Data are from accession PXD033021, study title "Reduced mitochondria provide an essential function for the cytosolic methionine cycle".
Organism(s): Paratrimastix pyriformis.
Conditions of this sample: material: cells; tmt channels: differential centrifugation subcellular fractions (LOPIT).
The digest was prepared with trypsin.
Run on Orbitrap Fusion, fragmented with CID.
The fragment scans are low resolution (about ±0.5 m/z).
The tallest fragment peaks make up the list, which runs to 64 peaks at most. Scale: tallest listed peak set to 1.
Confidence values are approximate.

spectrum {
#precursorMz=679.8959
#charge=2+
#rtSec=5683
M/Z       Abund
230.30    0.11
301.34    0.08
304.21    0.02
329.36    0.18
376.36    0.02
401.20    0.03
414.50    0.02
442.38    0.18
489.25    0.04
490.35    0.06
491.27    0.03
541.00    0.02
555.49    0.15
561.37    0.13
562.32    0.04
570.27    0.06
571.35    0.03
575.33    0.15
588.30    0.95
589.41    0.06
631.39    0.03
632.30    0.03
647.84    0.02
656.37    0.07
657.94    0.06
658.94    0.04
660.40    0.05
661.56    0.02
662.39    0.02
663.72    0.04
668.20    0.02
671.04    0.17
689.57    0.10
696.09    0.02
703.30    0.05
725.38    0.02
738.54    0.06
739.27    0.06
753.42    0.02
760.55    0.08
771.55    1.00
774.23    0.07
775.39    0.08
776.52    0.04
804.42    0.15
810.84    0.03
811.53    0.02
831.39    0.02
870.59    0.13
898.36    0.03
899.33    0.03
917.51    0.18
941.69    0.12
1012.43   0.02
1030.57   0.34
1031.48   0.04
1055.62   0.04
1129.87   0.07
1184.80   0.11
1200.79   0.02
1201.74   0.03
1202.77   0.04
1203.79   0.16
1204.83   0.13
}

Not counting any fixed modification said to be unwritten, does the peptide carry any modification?
Yes. Modification list: a TMT 6/10/11-plex tag on the N-terminus.

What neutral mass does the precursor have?
A neutral mass of 1357.777 Da follows from (m/z − 1.00728) × 2.

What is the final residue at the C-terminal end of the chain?
R = arginine.

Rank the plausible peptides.
[+229.1629]-VLLTDVANER
Confidence: almost certain, 99%

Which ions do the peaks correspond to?
301.34 (a1) | 304.21 (y2) | 329.36 (b1) | 401.20 (y3-NH3) | 414.50 (a2) | 442.38 (b2) | 489.25 (y4) | 555.49 (b3) | 570.27 (y5-H2O) | 588.30 (y5) | 589.41 (y5 isotope) | 656.37 (b4) | 671.04 (prec-H2O(2+)) | 703.30 (y6) | 753.42 (b5-H2O) | 771.55 (b5) | 804.42 (y7) | 870.59 (b6) | 917.51 (y8) | 941.69 (b7) | 1030.57 (y9) | 1031.48 (y9 isotope) | 1055.62 (b8) | 1184.80 (b9)

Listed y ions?
y2, y4, y5, y6, y7, y8 and y9.

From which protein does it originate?
S-adenosylmethionine-dependent methyltransferase (PAPYR_994, A0ABQ8UTB0), residues 604 to 613.